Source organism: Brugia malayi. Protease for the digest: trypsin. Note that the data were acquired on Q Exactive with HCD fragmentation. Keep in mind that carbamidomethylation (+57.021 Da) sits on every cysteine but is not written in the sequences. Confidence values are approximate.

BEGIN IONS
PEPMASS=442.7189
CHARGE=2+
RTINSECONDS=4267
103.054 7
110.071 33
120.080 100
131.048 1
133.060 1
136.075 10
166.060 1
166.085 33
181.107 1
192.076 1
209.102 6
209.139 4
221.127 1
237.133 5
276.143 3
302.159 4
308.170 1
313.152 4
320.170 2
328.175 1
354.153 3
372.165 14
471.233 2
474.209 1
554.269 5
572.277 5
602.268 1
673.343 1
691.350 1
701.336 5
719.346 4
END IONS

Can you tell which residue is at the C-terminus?
Phenylalanine, F.

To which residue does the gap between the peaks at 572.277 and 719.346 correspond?
They sit 147.069 apart, and that matches phenylalanine (F) (residue mass 147.068).

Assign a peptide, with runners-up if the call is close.
YAHVTFF
P(correct): 0.90
Not ruled out: none found

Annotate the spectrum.
m/z 120.080: immonium F
m/z 110.071: immonium H
m/z 166.085: y1
m/z 372.165: b3
m/z 136.075: immonium Y
m/z 209.102: int(AH)
m/z 237.133: int(HV)
m/z 554.269: b5-H2O
m/z 701.336: b6-H2O
m/z 572.277: b5
m/z 719.346: b6
m/z 209.139: int(HV-CO)
m/z 313.152: y2
m/z 354.153: b3-H2O
m/z 471.233: b4
m/z 181.107: int(AH-CO)
m/z 691.350: a6
m/z 308.170: int(AHV)